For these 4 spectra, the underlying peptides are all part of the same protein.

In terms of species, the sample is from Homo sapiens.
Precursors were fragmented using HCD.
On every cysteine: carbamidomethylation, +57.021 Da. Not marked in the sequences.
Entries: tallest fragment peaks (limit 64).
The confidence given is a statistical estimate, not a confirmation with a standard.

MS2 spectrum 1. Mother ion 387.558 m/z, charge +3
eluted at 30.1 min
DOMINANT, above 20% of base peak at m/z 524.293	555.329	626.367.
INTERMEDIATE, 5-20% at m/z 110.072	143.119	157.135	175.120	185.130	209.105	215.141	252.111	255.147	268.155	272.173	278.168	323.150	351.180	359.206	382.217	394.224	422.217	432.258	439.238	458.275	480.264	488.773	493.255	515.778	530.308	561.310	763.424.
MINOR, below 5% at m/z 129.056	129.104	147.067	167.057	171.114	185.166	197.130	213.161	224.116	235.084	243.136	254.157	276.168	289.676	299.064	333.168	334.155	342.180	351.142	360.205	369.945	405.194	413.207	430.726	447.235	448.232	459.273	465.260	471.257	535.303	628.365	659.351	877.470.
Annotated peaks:
175.120	y1 +R
272.173	y2 +P
359.206	y3 +S
458.275	y4 +V
555.329	y5 +P
278.168	y5^2
626.367	y6 +A
763.424	y7 +H
382.217	y7^2
877.470	y8 +N
439.238	y8^2
488.773	y9^2 +V
524.293	y10^2 +A
185.130	b2 +IA
535.303	b5 +VNH
268.155	b5^2
255.147	y2-17
342.180	y3-17
430.726	y8-17^2
480.264	y9-17^2
515.778	y10-17^2
157.135	a2
143.119	internal AV-28
171.114	internal AV
197.130	internal PV
209.105	internal HA
224.116	internal NH-28
252.111	internal NH
323.150	internal NHA
351.180	internal VNH
422.217	internal AVNH
110.072	imm(H)
Assignment: IAVNHAPVSPR (99%)

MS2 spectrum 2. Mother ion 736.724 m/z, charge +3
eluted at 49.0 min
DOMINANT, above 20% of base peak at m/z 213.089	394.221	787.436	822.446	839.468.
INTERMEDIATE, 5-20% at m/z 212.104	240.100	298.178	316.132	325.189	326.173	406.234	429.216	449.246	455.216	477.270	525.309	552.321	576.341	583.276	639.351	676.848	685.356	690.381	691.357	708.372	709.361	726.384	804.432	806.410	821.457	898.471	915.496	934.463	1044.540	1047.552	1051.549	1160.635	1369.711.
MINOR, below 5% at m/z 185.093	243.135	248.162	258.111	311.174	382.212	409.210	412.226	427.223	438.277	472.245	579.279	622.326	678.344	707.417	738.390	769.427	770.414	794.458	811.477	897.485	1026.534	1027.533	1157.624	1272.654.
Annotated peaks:
248.162	y2 +TK
406.234	y4 +SA
477.270	y5 +A
576.341	y6 +V
690.381	y7 +N
787.436	y8 +P
394.221	y8^2
915.496	y9 +Q
1044.540	y10 +E
1157.624	y11 +I
1272.654	y12 +D
1369.711	y13 +P
685.356	y13^2
185.093	b2 +SP
298.178	b3 +L
412.226	b4 +N
525.309	b5 +L
639.351	b6 +N
726.384	b7 +S
839.468	b8 +I
1051.549	b10 +PD
769.427	y8-18
770.414	y8-17
897.485	y9-18
898.471	y9-17
449.246	y9-18^2
1026.534	y10-18
676.848	y13-17^2
622.326	b6-17
708.372	b7-18
709.361	b7-17
821.457	b8-18
822.446	b8-17
811.477	a8
212.104	internal PN
213.089	internal PD
240.100	internal EQ-18
243.135	internal IE
258.111	internal EQ
311.174	internal PNV
325.189	internal PLN
326.173	internal IPD
382.212	internal PNVA
429.216	internal NLNS
438.277	internal PLNL
455.216	internal PDIE
552.321	internal PLNLN
583.276	internal PDIEQ
1027.533	y10-18 iso1
Assignment: SPLNLNSIPDIEQPNVASATK (99%)

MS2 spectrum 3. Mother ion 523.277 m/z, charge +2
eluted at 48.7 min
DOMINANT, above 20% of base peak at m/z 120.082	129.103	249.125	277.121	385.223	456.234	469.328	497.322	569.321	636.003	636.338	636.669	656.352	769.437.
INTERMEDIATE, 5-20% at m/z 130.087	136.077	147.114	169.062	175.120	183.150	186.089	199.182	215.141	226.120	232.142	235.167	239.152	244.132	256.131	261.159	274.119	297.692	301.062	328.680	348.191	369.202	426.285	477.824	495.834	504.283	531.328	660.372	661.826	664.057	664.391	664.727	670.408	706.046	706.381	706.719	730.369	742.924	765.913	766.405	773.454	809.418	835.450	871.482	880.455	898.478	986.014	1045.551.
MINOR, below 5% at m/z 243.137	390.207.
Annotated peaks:
175.120	y1 +R
232.142	y2 +G
369.202	y3 +H
456.234	y4 +S
569.321	y5 +L
656.352	y6 +S
328.680	y6^2
769.437	y7 +I
385.223	y7^2
898.478	y8 +E
277.121	b2 +FE
390.207	b3 +I
249.125	a2
1045.551	p
215.141	internal EI-28
243.137	internal EI
120.082	imm(F)
Assignment: FEISLSHGR (99%)

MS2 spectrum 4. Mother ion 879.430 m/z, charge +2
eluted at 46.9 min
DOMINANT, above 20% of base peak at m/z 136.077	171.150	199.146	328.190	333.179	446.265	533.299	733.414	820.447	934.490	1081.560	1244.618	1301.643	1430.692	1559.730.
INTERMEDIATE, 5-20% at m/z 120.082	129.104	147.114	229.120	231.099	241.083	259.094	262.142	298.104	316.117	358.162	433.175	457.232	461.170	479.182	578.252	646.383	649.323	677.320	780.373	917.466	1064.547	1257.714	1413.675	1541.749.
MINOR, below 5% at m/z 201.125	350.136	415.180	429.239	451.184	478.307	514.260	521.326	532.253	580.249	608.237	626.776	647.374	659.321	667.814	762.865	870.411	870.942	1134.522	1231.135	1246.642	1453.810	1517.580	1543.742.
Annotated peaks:
147.114	y1 +K
262.142	y2 +D
333.179	y3 +A
446.265	y4 +L
533.299	y5 +S
646.383	y6 +L
733.414	y7 +S
820.447	y8 +S
934.490	y9 +N
1081.560	y10 +F
1244.618	y11 +Y
1301.643	y12 +G
1430.692	y13 +E
1559.730	y14 +E
780.373	y14^2
199.146	b2 +VV
328.190	b3 +E
457.232	b4 +E
514.260	b5 +G
677.320	b6 +Y
129.104	y1-18
429.239	y4-17
917.466	y9-17
1413.675	y13-17
171.150	a2
649.323	a6
201.125	internal SL
229.120	internal VE
231.099	internal EE-28
241.083	internal EE-18
259.094	internal EE
298.104	internal EEG-18
316.117	internal EEG
350.136	internal EGY
358.162	internal VEE
479.182	internal EEGY
120.082	imm(F)
136.077	imm(Y)
Assignment: VVEEGYFNSSLSLADK (90%)

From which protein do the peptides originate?
Arrestin domain-containing protein 1 (ARRDC1, Q8N5I2).

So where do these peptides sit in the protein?
FEISLSHGR (7-15), VVEEGYFNSSLSLADK (61-76), SPLNLNSIPDIEQPNVASATK (134-154), IAVNHAPVSPR (284-294).

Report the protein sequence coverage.
In residues: 57 of 433, or 13%.